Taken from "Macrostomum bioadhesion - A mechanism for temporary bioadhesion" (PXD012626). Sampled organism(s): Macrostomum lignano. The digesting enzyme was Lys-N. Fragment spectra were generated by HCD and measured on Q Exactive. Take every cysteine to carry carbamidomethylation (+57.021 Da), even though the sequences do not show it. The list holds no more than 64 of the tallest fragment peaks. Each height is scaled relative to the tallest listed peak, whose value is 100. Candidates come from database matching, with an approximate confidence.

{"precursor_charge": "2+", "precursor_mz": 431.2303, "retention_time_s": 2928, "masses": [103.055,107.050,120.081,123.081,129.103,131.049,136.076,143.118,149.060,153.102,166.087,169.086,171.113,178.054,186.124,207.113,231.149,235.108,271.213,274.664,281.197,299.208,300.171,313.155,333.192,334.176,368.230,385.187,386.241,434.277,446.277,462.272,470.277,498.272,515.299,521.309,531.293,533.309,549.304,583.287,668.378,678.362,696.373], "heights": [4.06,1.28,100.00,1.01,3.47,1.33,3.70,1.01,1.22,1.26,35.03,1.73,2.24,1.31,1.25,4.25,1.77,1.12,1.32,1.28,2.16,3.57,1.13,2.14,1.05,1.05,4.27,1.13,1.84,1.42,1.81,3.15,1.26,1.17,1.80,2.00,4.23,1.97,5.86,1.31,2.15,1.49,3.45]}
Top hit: KGIYSFF, high
Modifications: none; Theoretical neutral mass: 860.4432 Da; Mass error: +3.3 ppm; Intensity explained: 83%; Bonds covered: 5 of 6; Protein's organism: Macrostomum lignano; Neutral mass: 860.446 Da; Peptide ends: one end was not made by the enzyme
Labelled peaks: 120.081 -> imm(F) | 136.076 -> imm(Y) | 143.118 -> internal GI-CO | 166.087 -> y1+ | 171.113 -> internal GI | 186.124 -> b2+ | 207.113 -> internal SF-CO | 235.108 -> internal SF | 271.213 -> a3+ | 281.197 -> b3-H2O+ | 299.208 -> b3+ | 313.155 -> y2+ | 334.176 -> internal GIY | 434.277 -> a4+ | 462.272 -> b4+ | 521.309 -> a5+ | 531.293 -> b5-H2O+ | 549.304 -> b5+ | 668.378 -> a6+ | 678.362 -> b6-H2O+ | 696.373 -> b6+